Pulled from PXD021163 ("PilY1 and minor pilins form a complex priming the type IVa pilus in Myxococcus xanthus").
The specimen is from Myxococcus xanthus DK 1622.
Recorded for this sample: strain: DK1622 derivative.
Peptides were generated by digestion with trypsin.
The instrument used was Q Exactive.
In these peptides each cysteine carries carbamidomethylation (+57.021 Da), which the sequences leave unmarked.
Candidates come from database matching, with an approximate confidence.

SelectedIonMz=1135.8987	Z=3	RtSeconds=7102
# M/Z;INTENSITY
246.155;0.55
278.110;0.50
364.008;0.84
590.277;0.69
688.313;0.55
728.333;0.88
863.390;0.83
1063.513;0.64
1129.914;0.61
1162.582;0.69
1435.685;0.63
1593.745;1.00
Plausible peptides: {"GGYVLSEAEGGKPEVILIGTGSEVSLCLDAQEK": 0.60}
Precursor neutral mass: 3404.674 Da
Peak identities:
m/z 1593.745: y15
m/z 863.390: y7
m/z 1162.582: y10
m/z 590.277: y5
m/z 1063.513: y9
m/z 1435.685: y13
m/z 1129.914: prec-H2O+++
m/z 278.110: b3